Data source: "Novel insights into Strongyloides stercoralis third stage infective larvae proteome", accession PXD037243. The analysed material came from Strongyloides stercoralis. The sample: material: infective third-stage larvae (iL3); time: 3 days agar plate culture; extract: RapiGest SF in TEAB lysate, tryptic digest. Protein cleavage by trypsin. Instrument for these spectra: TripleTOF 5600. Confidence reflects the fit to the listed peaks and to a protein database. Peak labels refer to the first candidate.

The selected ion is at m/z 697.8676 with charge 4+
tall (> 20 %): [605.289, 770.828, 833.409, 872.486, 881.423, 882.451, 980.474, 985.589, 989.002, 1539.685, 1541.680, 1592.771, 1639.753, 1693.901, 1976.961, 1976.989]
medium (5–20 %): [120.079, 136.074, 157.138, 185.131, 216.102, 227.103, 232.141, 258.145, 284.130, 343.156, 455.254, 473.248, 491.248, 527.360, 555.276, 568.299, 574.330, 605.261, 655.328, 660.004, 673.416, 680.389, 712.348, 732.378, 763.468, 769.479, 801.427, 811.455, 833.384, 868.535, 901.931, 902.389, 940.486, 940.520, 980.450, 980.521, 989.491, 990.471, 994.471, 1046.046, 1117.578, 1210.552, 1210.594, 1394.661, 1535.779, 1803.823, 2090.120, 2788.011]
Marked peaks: 655.328 -> y5, 881.423 -> y7 +PE, 1535.779 -> y13, 1976.961 -> y18, 258.145 -> b3 +GSI, 120.079 -> imm. F
Shortlist:
#1 GSISQILLGPETGLFGTHVPETHQNR [90%]
Mods: none; Precursor error: +3.9 ppm; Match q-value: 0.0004; Precursor neutral mass: 2787.441 Da; Order not fixed by the main ion series: G1-I3, S4-L8, G9-G13, L14-V19, P20-E21, T22-R26